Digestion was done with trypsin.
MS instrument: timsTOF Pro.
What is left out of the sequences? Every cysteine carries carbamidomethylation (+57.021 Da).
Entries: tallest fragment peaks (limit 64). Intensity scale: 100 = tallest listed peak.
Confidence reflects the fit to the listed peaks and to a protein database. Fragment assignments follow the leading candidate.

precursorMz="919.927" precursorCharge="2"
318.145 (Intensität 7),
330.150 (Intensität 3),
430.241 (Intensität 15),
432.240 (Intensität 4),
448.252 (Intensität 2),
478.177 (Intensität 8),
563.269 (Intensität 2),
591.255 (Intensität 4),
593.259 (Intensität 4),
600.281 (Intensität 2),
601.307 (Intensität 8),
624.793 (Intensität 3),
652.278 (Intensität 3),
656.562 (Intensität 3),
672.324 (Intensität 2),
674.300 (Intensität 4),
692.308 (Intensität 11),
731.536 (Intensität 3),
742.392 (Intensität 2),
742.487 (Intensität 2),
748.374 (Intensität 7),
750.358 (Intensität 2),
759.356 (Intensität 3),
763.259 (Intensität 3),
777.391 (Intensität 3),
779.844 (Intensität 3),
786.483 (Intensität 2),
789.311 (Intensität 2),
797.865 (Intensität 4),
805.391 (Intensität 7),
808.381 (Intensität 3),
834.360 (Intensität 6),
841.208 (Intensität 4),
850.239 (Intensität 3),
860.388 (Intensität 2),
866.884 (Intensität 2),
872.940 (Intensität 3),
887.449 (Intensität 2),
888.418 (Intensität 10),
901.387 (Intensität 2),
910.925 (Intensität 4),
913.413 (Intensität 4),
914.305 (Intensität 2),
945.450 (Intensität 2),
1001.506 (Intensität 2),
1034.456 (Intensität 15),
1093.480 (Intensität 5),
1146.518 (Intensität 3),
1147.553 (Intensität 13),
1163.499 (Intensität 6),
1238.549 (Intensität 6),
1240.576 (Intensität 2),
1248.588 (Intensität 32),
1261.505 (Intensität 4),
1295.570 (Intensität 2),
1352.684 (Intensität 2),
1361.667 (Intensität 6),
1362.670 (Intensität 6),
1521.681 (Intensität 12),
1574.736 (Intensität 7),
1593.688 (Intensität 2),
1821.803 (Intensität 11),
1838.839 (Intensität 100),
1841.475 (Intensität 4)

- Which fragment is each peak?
  - b(3), 318.145
- y(4), 430.241
- b(4), 478.177
- a(5), 563.269
- b(5), 591.255
- y(6), 601.307
- y(12)++, 624.793
- b(6)-H2O, 674.300
- b(6), 692.308
- y(7), 748.374
- a(7), 777.391
- b(7), 805.391
- precursor-H2O++, 910.925
- y(10), 1034.456
- y(11), 1147.553
- b(11), 1238.549
- y(12), 1248.588
- b(12), 1295.570
- y(13), 1361.667
- y(13) iso1, 1362.670
- y(14), 1521.681
- y(15)-H2O, 1574.736
- precursor, 1838.839

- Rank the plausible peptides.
  1) M(ox)VACLTLDGNFGNPASR - 0.99